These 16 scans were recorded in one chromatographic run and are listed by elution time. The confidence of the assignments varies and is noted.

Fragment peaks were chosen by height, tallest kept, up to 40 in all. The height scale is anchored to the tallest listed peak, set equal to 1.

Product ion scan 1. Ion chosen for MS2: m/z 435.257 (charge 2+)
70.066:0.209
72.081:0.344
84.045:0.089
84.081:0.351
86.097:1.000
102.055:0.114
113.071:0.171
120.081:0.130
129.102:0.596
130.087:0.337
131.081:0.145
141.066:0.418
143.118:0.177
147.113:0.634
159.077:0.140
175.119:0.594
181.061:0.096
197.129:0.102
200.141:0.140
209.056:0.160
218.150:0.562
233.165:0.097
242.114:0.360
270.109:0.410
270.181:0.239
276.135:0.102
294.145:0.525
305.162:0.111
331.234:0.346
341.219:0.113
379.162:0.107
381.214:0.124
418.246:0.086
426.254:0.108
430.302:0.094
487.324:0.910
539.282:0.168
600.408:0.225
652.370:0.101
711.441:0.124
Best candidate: GTE(-h2o)IGVLAK (80%) / GT(-h2o)EIGVLAK (10%)
Interpreted peaks for the first candidate: 147.11 [y1 +K]; 218.15 [y2 +A]; 331.23 [y3 +L]; 430.30 [y4 +V]; 487.32 [y5 +G]; 600.41 [y6 +I]; 711.44 [y7 +E(-h2o)]; 159.08 [b2 +GT]; 270.11 [b3 +E(-h2o)]; 539.28 [b6 +IGV]; 652.37 [b7 +L]; 129.10 [y1-H2O]; 130.09 [y1-NH3]; 200.14 [y2-H2O]; 141.07 [b2-H2O]; 131.08 [a2]; 242.11 [a3]; 426.25 [precursor-H2O²⁺]; 270.18 [IGV internal]; 341.22 [GVLA internal]; 381.21 [E(-h2o)IGV internal]; 72.08 [immonium V]; 84.08 [immonium K-NH3]; 86.10 [immonium L/I]

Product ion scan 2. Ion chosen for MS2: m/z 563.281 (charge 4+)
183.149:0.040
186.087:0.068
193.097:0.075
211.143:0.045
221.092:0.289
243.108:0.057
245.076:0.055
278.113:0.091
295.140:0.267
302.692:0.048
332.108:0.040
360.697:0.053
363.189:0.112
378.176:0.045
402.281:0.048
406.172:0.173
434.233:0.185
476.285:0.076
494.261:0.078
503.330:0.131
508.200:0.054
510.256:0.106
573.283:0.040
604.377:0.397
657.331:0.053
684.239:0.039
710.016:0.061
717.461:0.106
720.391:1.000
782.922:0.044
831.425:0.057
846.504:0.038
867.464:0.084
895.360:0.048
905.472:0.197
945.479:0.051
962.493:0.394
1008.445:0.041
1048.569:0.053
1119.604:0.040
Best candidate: C(pam)NEEHPAYLASDEITTVRK picked at isotope +3 (90%)
Monoisotopic mass: 2246.0637 Da
Backbone bonds with an ion: 9 of 18
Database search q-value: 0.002
Interpreted peaks: 402.28 [y3 +VRK]; 503.33 [y4 +T]; 604.38 [y5 +T]; 302.69 [y5²⁺]; 717.46 [y6 +I]; 846.50 [y7 +E]; 1048.57 [y9 +SD]; 1119.60 [y10 +A]; 684.24 [b5]; 508.20 [b8²⁺ +PAY]

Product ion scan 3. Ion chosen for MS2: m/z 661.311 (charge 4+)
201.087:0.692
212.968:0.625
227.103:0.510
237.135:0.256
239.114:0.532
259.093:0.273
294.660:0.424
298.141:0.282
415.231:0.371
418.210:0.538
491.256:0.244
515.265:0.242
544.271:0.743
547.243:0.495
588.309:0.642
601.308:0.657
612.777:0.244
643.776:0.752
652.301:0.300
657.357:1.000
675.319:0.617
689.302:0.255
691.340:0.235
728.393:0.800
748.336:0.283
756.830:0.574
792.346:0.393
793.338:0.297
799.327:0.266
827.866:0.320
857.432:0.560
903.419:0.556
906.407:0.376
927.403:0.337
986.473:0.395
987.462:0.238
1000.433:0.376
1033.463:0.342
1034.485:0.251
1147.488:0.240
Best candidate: THTDNTEKETKPEAAEEALENGPK picked at isotope +3 (45%) / THTDN(deam)TEKETKPEAAEEALENGPK picked at isotope +2 (40%)
Interpreted peaks for the first candidate: 415.23 [y4]; 544.27 [y5 +E]; 657.36 [y6 +L]; 728.39 [y7 +A]; 857.43 [y8 +E]; 986.47 [y9 +E]; 239.11 [b2 +TH]; 799.33 [b7]; 927.40 [b8 +K]; 298.14 [PEA internal]

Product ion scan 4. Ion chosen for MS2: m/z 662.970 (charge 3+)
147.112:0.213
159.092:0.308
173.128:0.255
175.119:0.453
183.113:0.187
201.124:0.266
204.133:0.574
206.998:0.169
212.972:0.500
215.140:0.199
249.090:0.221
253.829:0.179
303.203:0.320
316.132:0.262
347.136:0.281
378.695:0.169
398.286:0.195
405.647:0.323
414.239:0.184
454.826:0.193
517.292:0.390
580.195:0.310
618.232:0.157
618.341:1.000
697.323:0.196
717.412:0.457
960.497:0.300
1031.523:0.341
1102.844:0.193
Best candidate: M(ox)TDSFTEQADQVTAE(me)VGK (85%) / another sequence or form (15%)
Monoisotopic mass: 1985.8888 Da
Backbone bonds with an ion: 9 of 17
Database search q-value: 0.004
Interpreted peaks: 147.11 [y1 +K]; 204.13 [y2 +G]; 303.20 [y3 +V]; 517.29 [y5 +AE(me)]; 618.34 [y6 +T]; 717.41 [y7 +V]; 960.50 [y9 +DQ]; 1031.52 [y10 +A]; 249.09 [b2 +M(ox)T]; 173.13 [VT-CO internal]; 183.11 [VT-H2O internal]; 201.12 [VT internal]

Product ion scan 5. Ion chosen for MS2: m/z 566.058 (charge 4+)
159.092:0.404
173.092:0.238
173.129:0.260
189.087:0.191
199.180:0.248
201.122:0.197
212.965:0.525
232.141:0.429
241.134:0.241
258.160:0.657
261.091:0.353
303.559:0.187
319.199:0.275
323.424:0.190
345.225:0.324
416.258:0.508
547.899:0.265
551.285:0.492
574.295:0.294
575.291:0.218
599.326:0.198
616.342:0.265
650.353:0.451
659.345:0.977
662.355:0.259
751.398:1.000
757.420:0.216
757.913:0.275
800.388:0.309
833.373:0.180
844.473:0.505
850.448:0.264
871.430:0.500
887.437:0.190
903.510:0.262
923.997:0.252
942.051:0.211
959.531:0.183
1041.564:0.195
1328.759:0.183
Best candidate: AAVTAFWGKVKVDEVGGEALGR picked at isotope +1 (90%)
Monoisotopic mass: 2259.2012 Da
Backbone bonds with an ion: 9 of 21
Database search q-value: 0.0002
Interpreted peaks: 232.14 [y2 +GR]; 345.23 [y3 +L]; 416.26 [y4 +A]; 659.35 [y7 +GGE]; 551.29 [y11²⁺]; 757.42 [y15²⁺]; 850.45 [y16²⁺ +W]; 924.00 [y17²⁺ +F]; 616.34 [y17³⁺]; 959.53 [y18²⁺ +A]; 159.09 [immonium W]

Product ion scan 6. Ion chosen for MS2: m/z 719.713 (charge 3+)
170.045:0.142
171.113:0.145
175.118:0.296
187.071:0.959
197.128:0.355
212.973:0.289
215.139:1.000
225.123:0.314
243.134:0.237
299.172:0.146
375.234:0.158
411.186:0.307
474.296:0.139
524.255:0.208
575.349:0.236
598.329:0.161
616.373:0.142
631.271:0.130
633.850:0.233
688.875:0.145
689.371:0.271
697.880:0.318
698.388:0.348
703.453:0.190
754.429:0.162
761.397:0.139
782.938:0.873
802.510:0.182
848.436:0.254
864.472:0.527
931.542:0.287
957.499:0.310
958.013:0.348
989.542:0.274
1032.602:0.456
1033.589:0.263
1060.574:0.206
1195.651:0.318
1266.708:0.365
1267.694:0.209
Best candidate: ELGEYGLQAYTEVKTVTVR picked at isotope +1 (99%)
Monoisotopic mass: 2155.1161 Da
Backbone bonds with an ion: 15 of 18
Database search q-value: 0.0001
Interpreted peaks: 175.12 [y1 +R]; 375.23 [y3 +TV]; 474.30 [y4 +V]; 575.35 [y5 +T]; 703.45 [y6 +K]; 802.51 [y7 +V]; 931.54 [y8 +E]; 1032.60 [y9 +T]; 1195.65 [y10 +Y]; 598.33 [y10²⁺]; 1266.71 [y11 +A]; 633.85 [y11²⁺]; 697.88 [y12²⁺ +Q]; 754.43 [y13²⁺ +L]; 782.94 [y14²⁺ +G]; 864.47 [y15²⁺ +Y]; 957.50 [y17²⁺ +GE]; 243.13 [b2 +EL]; 688.88 [y12-H2O²⁺]; 689.37 [y12-NH3²⁺]; 225.12 [b2-H2O]; 411.19 [b4-H2O]; 631.27 [b6-H2O]; 215.14 [a2]; 171.11 [LG internal]; 187.07 [GE internal]; 299.17 [GLQ internal]; 698.39 [y12²⁺ isotope]

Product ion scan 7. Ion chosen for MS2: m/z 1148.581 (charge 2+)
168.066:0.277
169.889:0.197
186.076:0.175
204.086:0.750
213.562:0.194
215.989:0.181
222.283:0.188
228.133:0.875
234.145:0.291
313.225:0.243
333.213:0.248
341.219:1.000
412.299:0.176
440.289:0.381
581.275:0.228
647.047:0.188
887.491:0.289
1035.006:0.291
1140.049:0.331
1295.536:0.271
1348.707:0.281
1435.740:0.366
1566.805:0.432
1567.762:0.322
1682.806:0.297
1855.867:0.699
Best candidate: GAVLVC(pam)DMSSNFLSRPVDVSK picked at isotope +1 (90%)
Monoisotopic mass: 2294.1399 Da
Backbone bonds with an ion: 9 of 20
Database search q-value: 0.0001
Interpreted peaks: 234.15 [y2 +SK]; 333.21 [y3 +V]; 887.49 [y8]; 1348.71 [y12]; 1435.74 [y13 +S]; 1566.81 [y14 +M]; 1855.87 [y16 +C(pam)D]; 228.13 [b3 +GAV]; 341.22 [b4 +L]; 440.29 [b5 +V]; 313.23 [a4]

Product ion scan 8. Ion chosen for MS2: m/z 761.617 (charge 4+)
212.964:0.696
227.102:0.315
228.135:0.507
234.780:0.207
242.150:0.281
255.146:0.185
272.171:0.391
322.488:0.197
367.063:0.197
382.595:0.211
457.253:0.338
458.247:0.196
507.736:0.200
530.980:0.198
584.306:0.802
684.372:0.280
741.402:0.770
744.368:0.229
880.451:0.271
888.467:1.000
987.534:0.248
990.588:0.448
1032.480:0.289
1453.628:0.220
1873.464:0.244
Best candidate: VQINM(ox)SQGSAVFDFSGSGPEVFGNLNAPR picked at isotope +2 (90%)
Monoisotopic mass: 3040.4349 Da
Backbone bonds with an ion: 8 of 28
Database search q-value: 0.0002
Interpreted peaks: 272.17 [y2 +PR]; 457.25 [y4 +NA]; 684.37 [y6 +NL]; 741.40 [y7 +G]; 888.47 [y8 +F]; 987.53 [y9 +V]; 228.14 [b2 +VQ]; 1032.48 [b10]; 255.15 [y2-NH3]; 227.10 [PE internal]; 242.15 [QI internal]

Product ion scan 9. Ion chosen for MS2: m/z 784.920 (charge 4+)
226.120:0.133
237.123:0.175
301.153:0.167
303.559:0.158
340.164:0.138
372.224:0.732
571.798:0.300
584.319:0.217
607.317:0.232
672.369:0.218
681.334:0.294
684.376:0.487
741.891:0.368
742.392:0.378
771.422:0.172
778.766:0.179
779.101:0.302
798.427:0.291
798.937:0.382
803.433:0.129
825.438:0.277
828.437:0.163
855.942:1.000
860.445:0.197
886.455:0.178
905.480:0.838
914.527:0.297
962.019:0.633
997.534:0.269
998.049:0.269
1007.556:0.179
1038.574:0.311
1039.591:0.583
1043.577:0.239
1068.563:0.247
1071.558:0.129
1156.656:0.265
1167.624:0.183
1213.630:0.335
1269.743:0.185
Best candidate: KTPESFLGPNAALVDLDSLVSRPGPAMPGAK picked at isotope +1 (90%)
Monoisotopic mass: 3134.6434 Da
Backbone bonds with an ion: 14 of 30
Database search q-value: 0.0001
Interpreted peaks: 372.22 [y4]; 825.44 [y9]; 1068.56 [y11 +SR]; 1167.62 [y12 +V]; 584.32 [y12²⁺]; 684.38 [y14²⁺ +SL]; 741.89 [y15²⁺ +D]; 798.43 [y16²⁺ +L]; 855.94 [y17²⁺ +D]; 905.48 [y18²⁺ +V]; 962.02 [y19²⁺ +L]; 997.53 [y20²⁺ +A]; 803.43 [b7]; 860.45 [b8 +G]; 1071.56 [b10 +PN]; 571.80 [b11²⁺ +A]; 1213.63 [b12 +A]; 607.32 [b12²⁺]; 226.12 [GPA internal]; 340.16 [GPNA internal]; 742.39 [y15²⁺ isotope]

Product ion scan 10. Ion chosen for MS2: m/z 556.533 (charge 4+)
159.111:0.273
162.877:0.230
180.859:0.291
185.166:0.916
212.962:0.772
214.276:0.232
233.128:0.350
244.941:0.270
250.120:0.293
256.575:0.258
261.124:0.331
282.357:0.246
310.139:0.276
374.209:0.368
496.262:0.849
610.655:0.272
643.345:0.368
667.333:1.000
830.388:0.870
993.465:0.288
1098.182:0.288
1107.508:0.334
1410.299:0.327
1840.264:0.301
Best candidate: VLDAMLPYLVNYYGNPHSR picked at isotope +1 (90%)
Monoisotopic mass: 2221.0990 Da
Backbone bonds with an ion: 6 of 18
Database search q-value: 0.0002
Interpreted peaks: 496.26 [y4]; 667.33 [y6 +GN]; 830.39 [y7 +Y]; 993.47 [y8 +Y]; 1107.51 [y9 +N]; 643.35 [b6]; 185.17 [a2]; 233.13 [PY-CO internal]; 261.12 [PY internal]; 374.21 [LPY internal]

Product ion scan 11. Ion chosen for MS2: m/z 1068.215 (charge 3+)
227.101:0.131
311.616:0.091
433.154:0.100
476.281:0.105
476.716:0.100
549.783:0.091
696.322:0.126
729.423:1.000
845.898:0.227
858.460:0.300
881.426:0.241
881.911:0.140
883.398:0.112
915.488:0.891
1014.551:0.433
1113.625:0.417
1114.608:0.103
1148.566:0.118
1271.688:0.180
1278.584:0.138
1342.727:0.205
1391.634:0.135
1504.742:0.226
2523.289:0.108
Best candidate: ILTVE(me)DHYYEGGIGEAVASAVVGEPGVTVTR (30%) / another sequence or form (70%)
Interpreted peaks: 476.28 [y4]; 729.42 [y7 +PGV]; 858.46 [y8 +E]; 915.49 [y9 +G]; 1014.55 [y10 +V]; 1113.63 [y11 +V]; 1271.69 [y13 +SA]; 1342.73 [y14 +A]; 1148.57 [b9]; 1391.63 [b12 +EGG]; 696.32 [b12²⁺]; 1504.74 [b13 +I]; 845.90 [b15²⁺ +GE]; 881.43 [b16²⁺ +A]; 227.10 [EP internal]

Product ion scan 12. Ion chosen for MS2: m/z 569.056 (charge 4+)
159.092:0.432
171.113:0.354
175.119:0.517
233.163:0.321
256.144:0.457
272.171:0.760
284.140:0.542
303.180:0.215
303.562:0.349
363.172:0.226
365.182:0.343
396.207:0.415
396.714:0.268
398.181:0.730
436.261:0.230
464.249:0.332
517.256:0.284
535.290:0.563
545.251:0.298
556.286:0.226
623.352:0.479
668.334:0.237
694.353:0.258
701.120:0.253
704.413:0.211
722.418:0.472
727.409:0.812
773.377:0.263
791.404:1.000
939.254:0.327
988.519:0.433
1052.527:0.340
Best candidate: QPVGVAAVITPWNFPSAM(ox)ITR picked at isotope +2 (90%)
Monoisotopic mass: 2270.1882 Da
Backbone bonds with an ion: 7 of 20
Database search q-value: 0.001
Interpreted peaks: 175.12 [y1 +R]; 694.35 [y6]; 791.40 [y7 +P]; 396.21 [y7²⁺]; 1052.53 [y9 +NF]; 668.33 [y11²⁺ +PW]; 623.35 [b7]; 722.42 [b8 +V]; 727.41 [y7-CH4SO]; 988.52 [y9-CH4SO]; 365.18 [b4-NH3]; 464.25 [b5-NH3]; 535.29 [b6-NH3]; 704.41 [b8-H2O]; 171.11 [VA internal]; 256.14 [PW-CO internal]; 284.14 [PW internal]; 398.18 [PWN internal]; 545.25 [PWNF internal]; 159.09 [immonium W]

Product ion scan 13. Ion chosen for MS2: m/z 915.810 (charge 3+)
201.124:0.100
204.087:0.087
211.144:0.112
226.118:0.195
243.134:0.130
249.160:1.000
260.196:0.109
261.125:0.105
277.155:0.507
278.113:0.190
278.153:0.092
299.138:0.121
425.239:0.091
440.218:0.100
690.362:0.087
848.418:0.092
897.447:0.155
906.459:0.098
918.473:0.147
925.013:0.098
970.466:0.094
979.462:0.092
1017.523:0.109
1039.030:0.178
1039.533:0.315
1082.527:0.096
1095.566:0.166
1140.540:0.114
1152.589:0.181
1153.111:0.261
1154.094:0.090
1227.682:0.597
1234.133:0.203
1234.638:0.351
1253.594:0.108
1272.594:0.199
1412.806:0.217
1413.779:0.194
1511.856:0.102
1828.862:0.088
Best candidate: LYYNLDDTAYVGKPLVDIETEALK picked at isotope +2 (90%)
Monoisotopic mass: 2742.4004 Da
Backbone bonds with an ion: 10 of 23
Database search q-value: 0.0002
Interpreted peaks: 260.20 [y2 +LK]; 690.36 [y6]; 918.47 [y8 +DI]; 1227.68 [y11 +PLV]; 1412.81 [y13 +GK]; 1511.86 [y14 +V]; 1039.03 [y19²⁺]; 1095.57 [y20²⁺ +L]; 1152.59 [y21²⁺ +N]; 1234.13 [y22²⁺ +Y]; 277.16 [b2 +LY]; 440.22 [b3 +Y]; 249.16 [a2]; 211.14 [PL internal]; 243.13 [IE internal]; 278.11 [YN internal]; 425.24 [PLVD internal]; 1039.53 [y19²⁺ isotope]; 1234.64 [y22²⁺ isotope]

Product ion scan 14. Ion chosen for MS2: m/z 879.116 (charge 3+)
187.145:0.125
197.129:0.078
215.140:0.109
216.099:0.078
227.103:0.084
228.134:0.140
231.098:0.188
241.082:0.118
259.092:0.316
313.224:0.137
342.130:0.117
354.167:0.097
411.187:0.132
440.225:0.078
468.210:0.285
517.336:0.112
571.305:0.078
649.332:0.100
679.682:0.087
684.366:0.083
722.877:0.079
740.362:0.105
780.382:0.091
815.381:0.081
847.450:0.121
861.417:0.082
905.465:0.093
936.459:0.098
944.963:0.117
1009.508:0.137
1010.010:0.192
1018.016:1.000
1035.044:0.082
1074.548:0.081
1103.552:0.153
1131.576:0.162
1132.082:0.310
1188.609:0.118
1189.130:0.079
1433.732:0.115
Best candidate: EELGGLPEDFLNSLEKTEDEKLK picked at isotope +2 (90%)
Monoisotopic mass: 2632.3120 Da
Backbone bonds with an ion: 7 of 22
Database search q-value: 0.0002
Interpreted peaks: 517.34 [y4]; 1433.73 [y12]; 847.45 [y14²⁺ +FL]; 1018.02 [y17²⁺ +PED]; 1074.55 [y18²⁺ +L]; 1131.58 [y20²⁺ +GG]; 259.09 [b2 +EE]; 1009.51 [y17-NH3²⁺]; 241.08 [b2-H2O]; 354.17 [b3-H2O]; 411.19 [b4-H2O]; 468.21 [b5-H2O]; 231.10 [a2]; 227.10 [PE internal]; 228.13 [LN internal]; 342.13 [PED internal]; 1010.01 [y17-NH3²⁺ isotope]; 1132.08 [y20²⁺ isotope]

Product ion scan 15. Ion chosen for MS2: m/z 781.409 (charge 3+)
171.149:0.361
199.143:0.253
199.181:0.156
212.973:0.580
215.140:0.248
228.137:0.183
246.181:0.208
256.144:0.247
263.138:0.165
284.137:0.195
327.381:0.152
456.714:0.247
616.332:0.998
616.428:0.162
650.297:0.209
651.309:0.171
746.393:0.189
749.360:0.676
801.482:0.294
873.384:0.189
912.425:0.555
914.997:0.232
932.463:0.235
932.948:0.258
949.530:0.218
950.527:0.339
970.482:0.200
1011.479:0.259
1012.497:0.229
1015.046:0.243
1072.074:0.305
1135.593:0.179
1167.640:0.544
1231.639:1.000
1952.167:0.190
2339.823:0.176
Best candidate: LC(pam)SFQVYVVPWM(ox)NTINLVK picked at isotope +1 (80%) / LC(pam)SFQVYVVPW(ox)MNTINLVK picked at isotope +1 (5%)
Interpreted peaks for the first candidate: 246.18 [y2 +VK]; 801.48 [y7]; 1231.64 [y10 +PWM(ox)]; 616.33 [y10²⁺]; 650.30 [b5]; 749.36 [b6 +V]; 912.43 [b7 +Y]; 1011.48 [b8 +V]

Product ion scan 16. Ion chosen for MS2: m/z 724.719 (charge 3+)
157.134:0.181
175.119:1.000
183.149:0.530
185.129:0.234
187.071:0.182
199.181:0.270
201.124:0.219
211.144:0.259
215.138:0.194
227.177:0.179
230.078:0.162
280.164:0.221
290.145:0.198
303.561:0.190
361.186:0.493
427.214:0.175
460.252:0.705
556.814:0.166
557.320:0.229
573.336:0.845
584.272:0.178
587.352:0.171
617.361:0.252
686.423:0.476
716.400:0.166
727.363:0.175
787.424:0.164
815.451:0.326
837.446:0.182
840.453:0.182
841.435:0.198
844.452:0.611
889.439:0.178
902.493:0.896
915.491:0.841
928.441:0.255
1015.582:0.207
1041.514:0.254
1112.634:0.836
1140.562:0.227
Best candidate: GEGSGTLGSLSLPLSELLVADR picked at isotope +1 (90%)
Monoisotopic mass: 2170.1481 Da
Backbone bonds with an ion: 11 of 21
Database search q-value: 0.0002
Interpreted peaks: 175.12 [y1 +R]; 290.15 [y2 +D]; 361.19 [y3 +A]; 460.25 [y4 +V]; 573.34 [y5 +L]; 686.42 [y6 +L]; 815.45 [y7 +E]; 902.49 [y8 +S]; 1015.58 [y9 +L]; 1112.63 [y10 +P]; 556.81 [y10²⁺]; 187.07 [b2 +GE]; 584.27 [b7-H2O]; 928.44 [b11-H2O]; 1041.51 [b12-H2O]; 183.15 [LP-CO internal]; 199.18 [LL-CO internal]; 201.12 [SL internal]; 211.14 [LP internal]; 215.14 [TL internal]; 227.18 [LL internal]; 557.32 [y10²⁺ isotope]

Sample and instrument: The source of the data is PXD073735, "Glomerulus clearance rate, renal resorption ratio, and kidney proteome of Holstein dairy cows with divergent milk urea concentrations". Sample: Bos taurus. The sample: strain: German Holstein; material: kidney cortex and medulla; medium: total mixed ration, 15% crude protein. Cleaved with trypsin. Spectra were acquired on Q Exactive HF.